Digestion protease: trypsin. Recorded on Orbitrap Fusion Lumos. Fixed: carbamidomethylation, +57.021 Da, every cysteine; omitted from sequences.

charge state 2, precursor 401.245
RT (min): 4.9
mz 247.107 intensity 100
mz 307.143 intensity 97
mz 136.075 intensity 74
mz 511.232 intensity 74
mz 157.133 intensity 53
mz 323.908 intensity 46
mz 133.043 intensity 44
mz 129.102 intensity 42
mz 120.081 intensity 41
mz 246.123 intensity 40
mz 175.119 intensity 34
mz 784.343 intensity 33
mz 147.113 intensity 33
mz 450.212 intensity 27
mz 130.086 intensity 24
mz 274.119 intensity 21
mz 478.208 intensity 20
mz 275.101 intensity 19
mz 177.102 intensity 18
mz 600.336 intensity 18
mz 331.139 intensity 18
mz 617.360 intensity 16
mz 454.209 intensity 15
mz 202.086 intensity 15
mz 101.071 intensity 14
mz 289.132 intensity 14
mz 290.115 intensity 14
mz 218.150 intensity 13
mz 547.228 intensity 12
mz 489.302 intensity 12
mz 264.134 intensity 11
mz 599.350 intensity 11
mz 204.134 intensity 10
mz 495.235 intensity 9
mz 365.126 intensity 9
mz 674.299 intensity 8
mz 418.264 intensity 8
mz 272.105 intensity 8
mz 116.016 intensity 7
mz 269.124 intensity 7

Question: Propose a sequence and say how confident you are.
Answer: AIQASLAK
How sure: 85%
Other possibilities: ALQGTIAK 5%

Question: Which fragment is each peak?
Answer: 157.133 = a2 | 129.102 = y1-H2O | 147.113 = y1 | 130.086 = y1-NH3 | 600.336 = y6-NH3 | 617.360 = y6 | 101.071 = Imm-Q | 218.150 = y2 | 489.302 = y5 | 599.350 = y6-H2O | 418.264 = y4

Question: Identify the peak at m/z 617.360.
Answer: Identity of m/z 617.360: y6 - the last 6 residues (QASLAK), charge 1+.